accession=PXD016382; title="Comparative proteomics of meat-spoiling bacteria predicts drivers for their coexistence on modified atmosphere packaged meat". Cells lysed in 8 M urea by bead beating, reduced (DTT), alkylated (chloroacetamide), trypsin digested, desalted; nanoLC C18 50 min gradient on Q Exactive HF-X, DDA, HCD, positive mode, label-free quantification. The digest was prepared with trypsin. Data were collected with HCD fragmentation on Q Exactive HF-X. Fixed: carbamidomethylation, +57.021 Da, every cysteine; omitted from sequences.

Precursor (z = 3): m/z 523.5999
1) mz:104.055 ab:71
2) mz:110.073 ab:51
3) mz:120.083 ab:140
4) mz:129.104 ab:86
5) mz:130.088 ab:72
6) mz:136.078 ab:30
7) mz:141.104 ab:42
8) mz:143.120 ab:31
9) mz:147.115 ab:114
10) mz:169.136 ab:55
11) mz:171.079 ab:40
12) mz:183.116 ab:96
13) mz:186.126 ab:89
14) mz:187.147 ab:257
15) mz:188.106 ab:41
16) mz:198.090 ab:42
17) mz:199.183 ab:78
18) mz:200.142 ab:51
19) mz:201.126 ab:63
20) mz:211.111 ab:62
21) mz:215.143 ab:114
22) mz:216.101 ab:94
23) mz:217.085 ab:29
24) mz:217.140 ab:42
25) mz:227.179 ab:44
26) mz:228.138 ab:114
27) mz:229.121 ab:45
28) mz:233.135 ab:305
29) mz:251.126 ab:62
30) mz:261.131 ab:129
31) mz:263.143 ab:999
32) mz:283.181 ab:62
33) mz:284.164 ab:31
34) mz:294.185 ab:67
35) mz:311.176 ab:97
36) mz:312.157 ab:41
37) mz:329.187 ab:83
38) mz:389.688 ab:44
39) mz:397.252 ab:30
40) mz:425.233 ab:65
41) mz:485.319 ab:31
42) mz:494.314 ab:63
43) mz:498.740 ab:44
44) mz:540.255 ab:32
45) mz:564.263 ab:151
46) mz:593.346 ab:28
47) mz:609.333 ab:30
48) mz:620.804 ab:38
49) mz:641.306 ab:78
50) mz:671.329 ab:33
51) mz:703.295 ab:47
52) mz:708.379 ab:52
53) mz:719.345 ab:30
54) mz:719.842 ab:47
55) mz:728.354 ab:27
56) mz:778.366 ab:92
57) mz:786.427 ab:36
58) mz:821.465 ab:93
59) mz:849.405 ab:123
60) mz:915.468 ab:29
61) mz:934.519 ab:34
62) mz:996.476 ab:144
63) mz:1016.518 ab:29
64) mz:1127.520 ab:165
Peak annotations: 147.115 = y1; 294.185 = y2; 425.233 = y3; 540.255 = y4; 641.306 = y5; 778.366 = y6; 389.688 = y6(2+); 849.405 = y7; 996.476 = y8; 498.740 = y8(2+); 1127.520 = y9; 564.263 = y9(2+); 620.804 = y10(2+); 671.329 = y11(2+); 728.354 = y12(2+); 228.138 = b2; 329.187 = b3; 129.104 = y1-H2O; 130.088 = y1-NH3; 719.345 = y12-H2O(2+); 719.842 = y12-NH3(2+); 211.111 = b2-NH3; 311.176 = b3-H2O; 312.157 = b3-NH3; 200.142 = a2; 104.055 = imm(M); 110.073 = imm(H); 120.083 = imm(F)
Proposed sequence: INTIMFAHTDMFK
How sure: 0.99
Explained intensity: 39%; Cleavages seen: 12 of 12; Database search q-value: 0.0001; From protein: Glycosyl transferase family 1 domain-containing protein (CNY62_04685, A0A1D2LXV5)